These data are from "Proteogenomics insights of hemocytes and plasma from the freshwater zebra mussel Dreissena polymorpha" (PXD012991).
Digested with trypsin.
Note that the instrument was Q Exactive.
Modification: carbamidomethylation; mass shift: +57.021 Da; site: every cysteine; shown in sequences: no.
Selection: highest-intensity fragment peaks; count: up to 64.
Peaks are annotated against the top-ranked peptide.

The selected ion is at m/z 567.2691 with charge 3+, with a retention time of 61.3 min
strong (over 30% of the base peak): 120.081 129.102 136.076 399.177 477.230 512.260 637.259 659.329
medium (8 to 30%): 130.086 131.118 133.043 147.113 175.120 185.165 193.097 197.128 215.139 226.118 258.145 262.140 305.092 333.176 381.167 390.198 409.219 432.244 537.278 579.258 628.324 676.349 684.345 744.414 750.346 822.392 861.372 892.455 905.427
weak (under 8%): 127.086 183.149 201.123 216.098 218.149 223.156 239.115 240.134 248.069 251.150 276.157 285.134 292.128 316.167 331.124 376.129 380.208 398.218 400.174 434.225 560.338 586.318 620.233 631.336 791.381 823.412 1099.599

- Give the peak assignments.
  {"y1+ +K": 147.113, "y2+ +D": 262.140, "y3+ +A": 333.176, "y4+ +G": 390.198, "y5+ +S": 477.230, "y6+ +C": 637.259, "y7+ +L": 750.346, "b3+ +NFH": 399.177, "b4+ +I": 512.260, "b5+ +F": 659.329, "b6+ +Y": 822.392, "y1-H2O+": 129.102, "y1-NH3+": 130.086, "y6-NH3+": 620.233, "y8-NH3+": 861.372, "b3-H2O+": 381.167, "a5+": 631.336, "internal SGA": 216.098, "internal HI-CO": 223.156, "internal CS": 248.069, "internal HI": 251.150, "internal FH": 285.134, "internal YQ": 292.128, "internal CSG": 305.092, "internal SGAD": 331.124, "internal CSGA": 376.129, "internal FHI": 398.218, "imm. F": 120.081, "imm. C(cam)": 133.043, "imm. Y": 136.076}

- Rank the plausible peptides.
  * NFHIFYQLCSGADK: very strong, 99%